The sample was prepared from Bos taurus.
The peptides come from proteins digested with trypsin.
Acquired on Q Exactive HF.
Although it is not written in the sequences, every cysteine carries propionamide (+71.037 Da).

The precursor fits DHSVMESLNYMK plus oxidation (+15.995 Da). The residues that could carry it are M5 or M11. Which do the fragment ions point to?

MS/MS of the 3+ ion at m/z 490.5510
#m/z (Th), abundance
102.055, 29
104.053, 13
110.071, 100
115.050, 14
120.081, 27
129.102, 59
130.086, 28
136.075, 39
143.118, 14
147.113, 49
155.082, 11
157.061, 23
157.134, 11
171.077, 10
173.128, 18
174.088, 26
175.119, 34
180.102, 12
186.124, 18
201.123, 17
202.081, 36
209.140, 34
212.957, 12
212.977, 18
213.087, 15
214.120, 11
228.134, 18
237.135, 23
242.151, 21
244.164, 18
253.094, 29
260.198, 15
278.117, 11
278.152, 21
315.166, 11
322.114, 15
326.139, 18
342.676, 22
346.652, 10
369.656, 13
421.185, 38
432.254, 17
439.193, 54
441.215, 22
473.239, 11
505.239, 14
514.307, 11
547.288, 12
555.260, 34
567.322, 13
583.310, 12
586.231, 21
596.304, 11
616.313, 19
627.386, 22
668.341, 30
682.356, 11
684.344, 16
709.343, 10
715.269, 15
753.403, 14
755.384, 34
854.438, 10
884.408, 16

M5, not M11, is consistent with y4+ at 555.260, y5+ at 668.341 and y6+ at 755.384. The modification is placed on M5, which gives DHSVM(ox)ESLNYMK.

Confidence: 0.99
What each peak is:
102.055 → E immonium
104.053 → M immonium
110.071 → H immonium
129.102 → y1-H2O+
130.086 → y1-NH3+
136.075 → Y immonium
147.113 → y1+
173.128 → internal SL-CO
201.123 → internal SL
228.134 → internal LN
253.094 → b2+
278.152 → y2+
315.166 → internal SLN
322.114 → b3-H2O+
421.185 → b4-H2O+
439.193 → b4+
441.215 → y3+
555.260 → y4+
586.231 → b5+
668.341 → y5+
715.269 → b6+
755.384 → y6+
884.408 → y7+